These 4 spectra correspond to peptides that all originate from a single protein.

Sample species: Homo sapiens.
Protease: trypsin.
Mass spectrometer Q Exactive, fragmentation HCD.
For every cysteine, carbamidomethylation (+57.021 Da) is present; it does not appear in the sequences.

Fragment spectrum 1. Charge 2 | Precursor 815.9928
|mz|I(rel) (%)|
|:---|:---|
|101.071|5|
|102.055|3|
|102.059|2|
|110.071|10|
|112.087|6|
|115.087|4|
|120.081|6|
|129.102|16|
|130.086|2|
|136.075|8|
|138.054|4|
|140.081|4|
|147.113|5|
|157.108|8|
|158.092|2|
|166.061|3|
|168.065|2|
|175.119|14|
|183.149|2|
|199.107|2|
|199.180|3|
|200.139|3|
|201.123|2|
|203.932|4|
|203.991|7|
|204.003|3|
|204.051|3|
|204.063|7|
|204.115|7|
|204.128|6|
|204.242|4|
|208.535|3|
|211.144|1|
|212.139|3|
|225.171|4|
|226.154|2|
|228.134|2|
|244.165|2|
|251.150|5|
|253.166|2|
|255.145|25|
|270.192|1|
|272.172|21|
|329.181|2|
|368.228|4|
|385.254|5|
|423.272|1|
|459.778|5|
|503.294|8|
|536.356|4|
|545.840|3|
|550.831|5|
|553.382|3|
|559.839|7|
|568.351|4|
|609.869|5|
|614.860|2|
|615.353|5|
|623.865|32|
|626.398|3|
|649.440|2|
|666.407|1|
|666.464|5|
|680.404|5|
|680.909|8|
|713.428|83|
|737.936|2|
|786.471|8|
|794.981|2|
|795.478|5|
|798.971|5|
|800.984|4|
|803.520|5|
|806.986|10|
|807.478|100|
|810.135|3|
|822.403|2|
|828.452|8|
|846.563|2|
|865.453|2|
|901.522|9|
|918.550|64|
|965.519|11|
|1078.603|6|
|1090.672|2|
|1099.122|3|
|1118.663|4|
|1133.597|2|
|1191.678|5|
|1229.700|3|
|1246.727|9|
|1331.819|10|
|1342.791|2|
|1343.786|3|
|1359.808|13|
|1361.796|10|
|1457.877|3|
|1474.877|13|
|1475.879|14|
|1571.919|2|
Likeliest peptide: RLGLLLHDSIQIPR [0.99]
Annotation: 101.071 -> imm(Q), 110.071 -> imm(H), 112.087 -> imm(R-17), 157.108 -> y1-18, 158.092 -> y1-17, 175.119 -> y1, 183.149 -> int(IP-28), 201.123 -> int(SI), 211.144 -> int(IP), 251.150 -> int(LH), 253.166 -> b2-17, 255.145 -> y2-17, 270.192 -> b2, 272.172 -> y2, 329.181 -> int(SIQ), 368.228 -> y3-17, 385.254 -> y3, 423.272 -> b4-17, 459.778 -> b8^2+, 503.294 -> b9^2+, 536.356 -> b5-17, 550.831 -> b10-18^2+, 553.382 -> b5, 559.839 -> b10^2+, 614.860 -> b11-18^2+, 615.353 -> b11-17^2+, 623.865 -> b11^2+, 626.398 -> y5, 649.440 -> b6-17, 666.464 -> b6, 680.404 -> b12^2+, 680.909 -> b12^2+ M+1, 713.428 -> y6, 737.936 -> y13^2+, 803.520 -> b7, 806.986 -> precursor-18^2+, 807.478 -> precursor-17^2+, 828.452 -> y7, 901.522 -> b8-17, 918.550 -> b8, 965.519 -> y8, 1078.603 -> y9, 1090.672 -> a10, 1118.663 -> b10, 1191.678 -> y10, 1229.700 -> b11-17, 1246.727 -> b11, 1331.819 -> a12, 1342.791 -> b12-17, 1343.786 -> y12-18, 1359.808 -> b12, 1361.796 -> y12, 1474.877 -> y13, 1475.879 -> y13 M+1

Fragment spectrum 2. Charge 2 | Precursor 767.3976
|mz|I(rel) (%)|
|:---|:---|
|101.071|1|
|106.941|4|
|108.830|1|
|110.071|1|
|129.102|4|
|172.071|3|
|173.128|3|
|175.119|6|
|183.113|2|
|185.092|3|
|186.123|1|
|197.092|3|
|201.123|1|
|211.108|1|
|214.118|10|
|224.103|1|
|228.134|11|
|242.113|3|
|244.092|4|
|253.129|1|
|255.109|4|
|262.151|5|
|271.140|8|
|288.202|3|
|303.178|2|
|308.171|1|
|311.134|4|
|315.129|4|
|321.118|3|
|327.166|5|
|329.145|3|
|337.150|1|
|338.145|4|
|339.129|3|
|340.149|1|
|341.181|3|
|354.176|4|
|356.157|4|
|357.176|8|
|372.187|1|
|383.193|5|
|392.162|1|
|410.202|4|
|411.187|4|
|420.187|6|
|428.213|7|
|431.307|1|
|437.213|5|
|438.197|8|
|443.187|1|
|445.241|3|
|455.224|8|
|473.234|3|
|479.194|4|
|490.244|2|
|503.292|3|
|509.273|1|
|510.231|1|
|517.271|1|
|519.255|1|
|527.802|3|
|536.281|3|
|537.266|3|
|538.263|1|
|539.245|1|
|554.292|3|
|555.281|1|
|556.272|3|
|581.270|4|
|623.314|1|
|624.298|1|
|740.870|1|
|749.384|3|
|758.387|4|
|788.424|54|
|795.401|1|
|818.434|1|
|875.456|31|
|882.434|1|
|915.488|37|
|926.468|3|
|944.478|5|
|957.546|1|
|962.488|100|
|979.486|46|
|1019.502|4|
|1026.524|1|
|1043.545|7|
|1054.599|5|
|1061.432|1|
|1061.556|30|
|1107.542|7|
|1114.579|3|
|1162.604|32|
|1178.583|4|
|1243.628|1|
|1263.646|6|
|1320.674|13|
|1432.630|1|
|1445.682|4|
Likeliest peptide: VNGTTVSSPSTSLQR [0.99]
Annotation: 101.071 -> imm(Q), 172.071 -> int(NG), 173.128 -> int(TV-28), 175.119 -> y1, 183.113 -> int(TV-18), 185.092 -> int(SP), 186.123 -> a2, 197.092 -> b2-17, 201.123 -> int(TV), 214.118 -> b2, 253.129 -> b3-18, 271.140 -> b3, 303.178 -> y2, 354.176 -> b4-18, 372.187 -> b4, 445.241 -> a5, 455.224 -> b5-18, 473.234 -> b5, 503.292 -> y4, 554.292 -> b6-18, 555.281 -> b6-17, 758.387 -> precursor-18^2+, 788.424 -> y7, 875.456 -> y8, 944.478 -> y9-18, 962.488 -> y9, 1043.545 -> y10-18, 1061.556 -> y10, 1162.604 -> y11, 1263.646 -> y12, 1320.674 -> y13

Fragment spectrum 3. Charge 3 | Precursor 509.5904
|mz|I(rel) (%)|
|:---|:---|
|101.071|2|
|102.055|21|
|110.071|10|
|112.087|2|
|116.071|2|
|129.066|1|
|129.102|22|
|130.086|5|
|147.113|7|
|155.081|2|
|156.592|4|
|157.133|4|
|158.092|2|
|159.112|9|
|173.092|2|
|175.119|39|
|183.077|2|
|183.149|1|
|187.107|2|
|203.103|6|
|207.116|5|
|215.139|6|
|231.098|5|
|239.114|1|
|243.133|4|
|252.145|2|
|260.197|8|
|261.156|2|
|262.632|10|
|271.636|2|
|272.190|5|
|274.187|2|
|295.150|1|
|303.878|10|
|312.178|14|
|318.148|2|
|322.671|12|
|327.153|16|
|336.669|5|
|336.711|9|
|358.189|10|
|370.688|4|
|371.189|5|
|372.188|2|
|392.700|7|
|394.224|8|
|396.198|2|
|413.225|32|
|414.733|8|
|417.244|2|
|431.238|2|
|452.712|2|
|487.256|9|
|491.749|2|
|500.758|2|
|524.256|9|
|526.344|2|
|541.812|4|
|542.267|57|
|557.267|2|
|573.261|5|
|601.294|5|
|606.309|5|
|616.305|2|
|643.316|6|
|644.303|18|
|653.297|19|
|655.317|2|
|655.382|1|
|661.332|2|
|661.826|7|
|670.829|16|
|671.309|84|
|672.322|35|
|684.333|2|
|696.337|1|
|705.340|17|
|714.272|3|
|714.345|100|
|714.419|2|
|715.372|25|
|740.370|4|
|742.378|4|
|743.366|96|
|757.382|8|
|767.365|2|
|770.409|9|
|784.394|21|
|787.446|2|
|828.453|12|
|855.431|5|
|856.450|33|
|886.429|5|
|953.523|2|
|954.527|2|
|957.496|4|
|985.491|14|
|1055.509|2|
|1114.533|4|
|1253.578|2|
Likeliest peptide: VSEREAALEETHR [0.99]
Annotation: 102.055 -> imm(E), 110.071 -> imm(H), 112.087 -> imm(R-17), 156.592 -> y2^2+, 158.092 -> y1-17, 159.112 -> a2, 175.119 -> y1, 187.107 -> b2, 203.103 -> int(ET-28), 207.116 -> y3^2+, 215.139 -> int(LE-28), 231.098 -> int(ET), 239.114 -> int(TH), 243.133 -> int(LE), 262.632 -> y4-18^2+, 271.636 -> y4^2+, 295.150 -> y2-17, 312.178 -> y2, 327.153 -> y5-18^2+, 336.669 -> b6^2+, 372.188 -> b7^2+, 392.700 -> y6^2+, 396.198 -> y3-17, 413.225 -> y3, 524.256 -> y4-18, 542.267 -> y4, 601.294 -> b5, 606.309 -> y10^2+, 653.297 -> y5-18, 661.826 -> y11-18^2+, 670.829 -> y11^2+, 671.309 -> y5, 705.340 -> y12-18^2+, 714.345 -> y12^2+, 715.372 -> a7, 743.366 -> b7, 767.365 -> y6-17, 784.394 -> y6, 828.453 -> a8, 855.431 -> y7, 856.450 -> b8, 957.496 -> a9, 985.491 -> b9, 1055.509 -> y9, 1114.533 -> b10

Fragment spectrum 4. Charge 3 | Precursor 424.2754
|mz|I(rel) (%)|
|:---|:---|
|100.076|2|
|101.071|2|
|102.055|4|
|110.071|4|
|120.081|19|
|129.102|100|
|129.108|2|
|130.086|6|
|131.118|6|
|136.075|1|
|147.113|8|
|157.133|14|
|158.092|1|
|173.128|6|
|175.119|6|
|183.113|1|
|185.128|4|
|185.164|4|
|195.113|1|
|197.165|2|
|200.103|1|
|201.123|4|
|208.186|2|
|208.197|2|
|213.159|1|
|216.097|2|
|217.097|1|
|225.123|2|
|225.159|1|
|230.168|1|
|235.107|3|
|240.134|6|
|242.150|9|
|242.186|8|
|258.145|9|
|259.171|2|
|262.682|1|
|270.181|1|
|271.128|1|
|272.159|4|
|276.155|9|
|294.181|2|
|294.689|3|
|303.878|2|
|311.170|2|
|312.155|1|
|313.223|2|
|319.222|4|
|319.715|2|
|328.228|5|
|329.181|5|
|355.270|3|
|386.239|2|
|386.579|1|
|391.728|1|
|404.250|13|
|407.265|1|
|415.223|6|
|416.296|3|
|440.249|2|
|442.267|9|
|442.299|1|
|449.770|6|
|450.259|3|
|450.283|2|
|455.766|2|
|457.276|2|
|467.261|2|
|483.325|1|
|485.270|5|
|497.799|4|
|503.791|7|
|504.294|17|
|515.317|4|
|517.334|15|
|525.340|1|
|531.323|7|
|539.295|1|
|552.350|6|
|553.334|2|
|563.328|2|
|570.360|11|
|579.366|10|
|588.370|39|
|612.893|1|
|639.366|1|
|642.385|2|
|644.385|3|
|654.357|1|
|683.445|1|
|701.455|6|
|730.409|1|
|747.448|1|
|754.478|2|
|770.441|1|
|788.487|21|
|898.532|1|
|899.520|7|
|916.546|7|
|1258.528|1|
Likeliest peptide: LKIQSIALKEK [0.99]
Annotation: 101.071 -> imm(Q), 102.055 -> imm(E), 129.102 -> y1-18, 130.086 -> y1-17, 147.113 -> y1, 225.159 -> b2-17, 242.186 -> b2, 258.145 -> y2-18, 259.171 -> y4^2+, 272.159 -> int(SIA), 276.155 -> y2, 294.689 -> y5^2+, 311.170 -> int(IQS-18), 313.223 -> int(ALK), 329.181 -> int(IQS), 355.270 -> b3, 386.239 -> y3-18, 386.579 -> y10^3+, 404.250 -> y3, 442.267 -> int(IQSI), 449.770 -> y8-18^2+, 450.259 -> y8-17^2+, 457.276 -> int(KIQS), 483.325 -> b4, 515.317 -> y9^2+, 517.334 -> y4, 552.350 -> b5-18, 553.334 -> b5-17, 570.360 -> b5, 579.366 -> y10^2+, 588.370 -> y5, 683.445 -> b6, 701.455 -> y6, 754.478 -> b7, 788.487 -> y7, 898.532 -> y8-18, 899.520 -> y8-17, 916.546 -> y8

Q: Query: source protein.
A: Dystrophin (DMD, P11532).